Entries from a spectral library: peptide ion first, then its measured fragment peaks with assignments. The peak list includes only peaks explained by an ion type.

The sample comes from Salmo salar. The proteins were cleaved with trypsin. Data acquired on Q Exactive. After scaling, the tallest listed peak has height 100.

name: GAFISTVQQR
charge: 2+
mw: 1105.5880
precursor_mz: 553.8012
mzs: [978.53, 831.47, 718.38, 701.36, 700.37, 631.35, 530.30, 431.24, 414.21, 286.15, 276.13, 175.12, 158.09]
intensities: [4, 26, 100, 4, 4, 22, 10, 10, 3, 5, 28, 17, 4]
ann: ["y8", "y7", "y6", "y6-NH3", "y6-H2O", "y5", "y4", "y3", "y3-NH3", "y2-NH3", "b3", "y1", "y1-NH3"]
P(correct): 0.99

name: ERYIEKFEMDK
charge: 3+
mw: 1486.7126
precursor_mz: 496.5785
mzs: [819.44, 801.42, 797.39, 691.34, 673.33, 669.29, 663.35, 562.30, 548.28, 534.30, 522.22, 504.21, 483.76, 474.75, 449.21, 432.19, 421.22, 393.18, 286.15, 277.12, 269.12, 268.14, 262.14, 249.12, 244.13]
intensities: [52, 10, 20, 100, 18, 79, 54, 68, 15, 71, 47, 35, 20, 41, 57, 21, 19, 55, 48, 42, 31, 14, 62, 30, 13]
ann: ["b6", "b6-H2O", "y6", "b5", "b5-H2O", "y5", "a5", "b4", "b8^2", "a4", "y4", "y4-H2O", "b7^2", "b7-H2O^2", "b3", "b3-NH3", "a3", "y3", "b2", "int(FE)", "b2-NH3", "b2-H2O", "y2", "int(FE-CO)", "y2-H2O"]
P(correct): 0.99

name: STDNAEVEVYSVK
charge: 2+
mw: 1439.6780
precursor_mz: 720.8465
mzs: [1253.61, 1252.61, 1235.58, 1120.55, 1023.54, 952.50, 934.48, 823.46, 724.39, 706.38, 700.28, 601.21, 595.35, 496.28, 489.19, 472.17, 461.20, 401.13, 358.16, 333.21, 301.11, 286.10, 246.18, 230.08, 229.12, 189.09, 171.08, 161.09]
intensities: [21, 17, 4, 5, 43, 81, 19, 100, 83, 5, 4, 14, 44, 90, 33, 21, 21, 31, 22, 67, 21, 38, 27, 36, 30, 45, 43, 42]
ann: ["y11 isotope", "y11", "y11-NH3", "y10-NH3", "y9", "y8", "y8-H2O", "y7", "y6", "y6-H2O", "b7-NH3", "b6-NH3", "y5", "y4", "b5", "b5-NH3", "a5", "b4-NH3", "int(EVE)", "y3", "int(DNA)", "b3-H2O", "y2", "int(DN)", "int(EV)", "b2", "b2-H2O", "a2"]
P(correct): 0.99

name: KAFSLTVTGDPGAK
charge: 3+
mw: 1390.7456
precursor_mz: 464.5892
mzs: [747.44, 744.39, 729.43, 648.37, 645.32, 630.36, 620.38, 547.32, 544.27, 529.31, 519.33, 487.25, 434.24, 416.23, 372.22, 354.21, 347.21, 329.20, 323.16, 315.68, 306.14, 275.17, 274.10, 244.13, 226.12, 218.15, 201.12, 200.14, 159.08, 155.08]
intensities: [2, 4, 1, 8, 22, 13, 2, 8, 13, 4, 2, 2, 5, 5, 100, 6, 3, 3, 2, 2, 2, 8, 4, 5, 11, 6, 4, 3, 2, 5]
ann: ["b7", "y8", "b7-H2O", "b6", "y7", "b6-H2O", "a6", "b5", "y6", "b5-H2O", "a5", "y5", "b4", "b4-H2O", "y4", "y4-H2O", "b3", "b3-H2O", "y7^2", "b6-H2O^2", "int(AFS)", "y3", "int(TGD)", "y5^2", "int(PGA)", "y2", "y2-NH3", "b2", "int(TG)", "int(PG)"]
P(correct): 0.99

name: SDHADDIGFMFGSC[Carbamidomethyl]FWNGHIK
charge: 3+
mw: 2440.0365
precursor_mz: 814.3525
mzs: [1352.61, 1205.55, 1188.54, 1148.53, 1089.43, 1061.50, 958.39, 930.40, 901.47, 811.32, 793.30, 754.40, 736.28, 641.21, 623.20, 568.32, 526.19, 454.28, 411.16, 397.26, 340.13, 322.11, 309.13, 260.20, 251.15, 205.10, 195.09, 159.09]
intensities: [33, 55, 12, 21, 45, 33, 100, 26, 42, 91, 15, 43, 14, 51, 25, 43, 16, 27, 15, 16, 26, 18, 15, 13, 16, 11, 14, 12]
ann: ["y11", "y10", "y10-NH3", "y9", "b10", "y8", "b9", "a9", "y7", "b8", "b8-H2O", "y6", "b7-H2O", "b6", "b6-H2O", "y5", "b5", "y4", "b4", "y3", "b3", "b3-H2O", "int(NGH)", "y2", "int(HI)", "int(GF)", "int(GH)", "imm. W"]
P(correct): 0.99